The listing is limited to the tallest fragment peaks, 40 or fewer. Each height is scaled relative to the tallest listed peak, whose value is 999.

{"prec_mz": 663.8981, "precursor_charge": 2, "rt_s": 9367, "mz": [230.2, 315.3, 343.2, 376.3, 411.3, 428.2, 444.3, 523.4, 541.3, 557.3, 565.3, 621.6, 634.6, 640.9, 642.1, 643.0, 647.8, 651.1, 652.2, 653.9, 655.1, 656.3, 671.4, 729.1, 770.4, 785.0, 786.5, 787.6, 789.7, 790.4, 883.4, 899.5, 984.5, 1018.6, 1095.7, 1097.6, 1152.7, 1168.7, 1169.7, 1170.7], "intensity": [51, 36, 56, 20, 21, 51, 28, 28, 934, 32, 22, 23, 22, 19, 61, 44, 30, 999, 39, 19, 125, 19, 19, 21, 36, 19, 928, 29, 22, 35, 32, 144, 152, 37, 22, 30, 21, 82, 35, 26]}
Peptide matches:
  [TMT6plex]-ITINDLPVGR | 50%
  [TMT6plex]-ITLNDLPVGR | 50%
The sequence fits with Ile and with Leu.
Assignments, assuming the first: 315.3 a1, 343.2 b1, 411.3 y4-NH3, 428.2 y4, 444.3 b2, 541.3 y5, 557.3 b3, 655.1 precursor-H2O 2+, 671.4 b4, 770.4 y7, 786.5 b5, 787.6 b5 iso1, 883.4 y8, 899.5 b6, 984.5 y9, 1095.7 b8, 1152.7 b9

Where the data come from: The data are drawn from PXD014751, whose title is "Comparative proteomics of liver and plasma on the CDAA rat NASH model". The sample was obtained from Rattus norvegicus. Cleavage enzyme: trypsin. The mass spectrometer used was Orbitrap Fusion Lumos, with CID as the fragmentation method. MS2 resolution: low (0.5 m/z tolerance).